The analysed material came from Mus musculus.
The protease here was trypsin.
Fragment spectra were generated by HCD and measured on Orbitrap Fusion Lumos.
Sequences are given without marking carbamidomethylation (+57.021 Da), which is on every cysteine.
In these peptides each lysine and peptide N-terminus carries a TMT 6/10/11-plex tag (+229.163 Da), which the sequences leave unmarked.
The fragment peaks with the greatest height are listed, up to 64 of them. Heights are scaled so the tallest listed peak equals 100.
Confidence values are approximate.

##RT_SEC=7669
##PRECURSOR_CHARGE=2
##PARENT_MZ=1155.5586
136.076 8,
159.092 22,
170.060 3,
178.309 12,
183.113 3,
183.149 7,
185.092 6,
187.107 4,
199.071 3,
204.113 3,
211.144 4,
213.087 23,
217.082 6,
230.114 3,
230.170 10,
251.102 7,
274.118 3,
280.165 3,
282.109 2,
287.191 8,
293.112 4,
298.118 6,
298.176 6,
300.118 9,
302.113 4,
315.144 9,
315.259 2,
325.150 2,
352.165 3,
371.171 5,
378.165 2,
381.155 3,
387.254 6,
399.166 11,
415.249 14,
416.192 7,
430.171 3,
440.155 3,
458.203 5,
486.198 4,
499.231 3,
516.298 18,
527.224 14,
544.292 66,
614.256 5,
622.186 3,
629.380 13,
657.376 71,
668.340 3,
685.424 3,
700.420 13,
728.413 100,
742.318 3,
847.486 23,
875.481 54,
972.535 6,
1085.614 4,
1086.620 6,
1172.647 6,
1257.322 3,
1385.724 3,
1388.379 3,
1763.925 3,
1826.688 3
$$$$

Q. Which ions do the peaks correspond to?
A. 287.191 [b(1)+] | 415.249 [b(2)+] | 544.292 [b(3)+] | 657.376 [b(4)+] | 728.413 [b(5)+] | 875.481 [b(6)+] | 972.535 [b(7)+] | 1085.614 [b(8)+] | 1172.647 [b(9)+] | 217.082 [y(2)-H2O+] | 387.254 [a(2)+] | 516.298 [a(3)+] | 629.380 [a(4)+] | 700.420 [a(5)+] | 847.486 [a(6)+] | 183.149 [internal-PL-CO] | 185.092 [internal-SP] | 211.144 [internal-PL] | 213.087 [internal-PD] | 274.118 [internal-DW-CO] | 280.165 [internal-PLS-H2O] | 282.109 [internal-SPD-H2O] | 293.112 [internal-YE] | 298.176 [internal-PLS] | 300.118 [internal-SPD] | 302.113 [internal-DW] | 315.144 [internal-WQ] | 378.165 [internal-VDY] | 399.166 [internal-PDW] | 430.171 [internal-DWQ] | 486.198 [internal-SPDW] | 527.224 [internal-PDWQ] | 136.076 [Imm-Y] | 159.092 [Imm-W] | 230.170 [cleaved tag] | 1086.620 [b(8)+ iso1]

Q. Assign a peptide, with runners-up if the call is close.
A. GQELAFPLSPDWQVDYES - 99%

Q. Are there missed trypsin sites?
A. Zero.

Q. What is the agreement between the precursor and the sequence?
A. Theoretical m/z 1155.5600; mass error -1.2 ppm.

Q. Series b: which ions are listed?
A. b1, b2, b3, b4, b5, b6, b7, b8 and b9.